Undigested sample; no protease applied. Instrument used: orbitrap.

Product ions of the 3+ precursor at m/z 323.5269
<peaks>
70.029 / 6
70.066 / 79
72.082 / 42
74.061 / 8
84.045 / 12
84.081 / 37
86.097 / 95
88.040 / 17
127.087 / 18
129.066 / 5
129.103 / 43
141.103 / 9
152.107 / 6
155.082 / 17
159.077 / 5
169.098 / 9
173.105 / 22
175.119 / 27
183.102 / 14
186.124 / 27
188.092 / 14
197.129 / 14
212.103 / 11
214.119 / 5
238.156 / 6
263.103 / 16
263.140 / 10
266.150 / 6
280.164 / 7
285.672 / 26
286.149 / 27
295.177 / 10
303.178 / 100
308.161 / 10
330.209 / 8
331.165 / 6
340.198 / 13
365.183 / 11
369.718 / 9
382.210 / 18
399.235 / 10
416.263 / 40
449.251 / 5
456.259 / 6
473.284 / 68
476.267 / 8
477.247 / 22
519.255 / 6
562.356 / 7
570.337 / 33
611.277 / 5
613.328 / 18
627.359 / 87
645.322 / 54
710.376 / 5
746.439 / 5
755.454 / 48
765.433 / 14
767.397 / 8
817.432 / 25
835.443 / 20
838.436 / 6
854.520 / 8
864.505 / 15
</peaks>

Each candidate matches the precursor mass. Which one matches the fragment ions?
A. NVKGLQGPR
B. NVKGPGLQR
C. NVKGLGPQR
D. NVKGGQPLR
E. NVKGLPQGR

NVKGPGLQR, listed as B.

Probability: 0.99
Peak annotations: imm. P = 70.066; imm. V = 72.082; imm. Q-NH3 = 84.045; imm. K-NH3 = 84.081; imm. L/I = 86.097; int. GP-CO = 127.087; int. GP = 155.082; y_1 = 175.119; a_2 = 186.124; int. GPG = 212.103; b_2 = 214.119; y_5 2+ = 285.672; y_2-NH3 = 286.149; y_2 = 303.178; int. KGPG = 340.198; y_7-NH3 2+ = 369.718; b_4-NH3 = 382.210; b_4 = 399.235; y_3 = 416.263; y_4-NH3 = 456.259; y_4 = 473.284; y_5 = 570.337; y_6 = 627.359; y_7 = 755.454; y_8 = 854.520